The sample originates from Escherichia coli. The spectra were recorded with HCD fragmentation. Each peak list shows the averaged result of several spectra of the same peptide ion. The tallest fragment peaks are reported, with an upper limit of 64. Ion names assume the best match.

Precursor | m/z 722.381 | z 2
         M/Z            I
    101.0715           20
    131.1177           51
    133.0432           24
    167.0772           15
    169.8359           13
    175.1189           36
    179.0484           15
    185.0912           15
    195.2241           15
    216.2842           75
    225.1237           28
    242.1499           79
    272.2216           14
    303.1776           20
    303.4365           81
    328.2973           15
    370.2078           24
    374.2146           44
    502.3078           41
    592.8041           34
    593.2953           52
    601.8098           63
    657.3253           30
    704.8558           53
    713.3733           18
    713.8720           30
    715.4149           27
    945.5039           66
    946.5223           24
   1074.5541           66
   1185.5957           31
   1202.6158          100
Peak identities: 175.1189 y1 | 303.1776 y2 | 374.2146 y3 | 502.3078 y4 | 715.4149 y6 | 945.5039 y8 | 1074.5541 y9 | 1202.6158 y10 | 601.8098 y10²⁺ | 242.1499 b2 | 370.2078 b3 | 1185.5957 y10-NH3 | 592.8041 y10-H2O²⁺ | 593.2953 y10-NH3²⁺ | 657.3253 y11-NH3²⁺ | 225.1237 b2-NH3 | 713.3733 p-H2O²⁺ | 713.8720 p-NH3²⁺ | 101.0715 Q immonium | 946.5223 y8+i
Possible peptides:
1. LQQETENVKAQR	99%
Mods: none
Chemical formula: C59H102N20O22
Cleavages seen: 8 of 11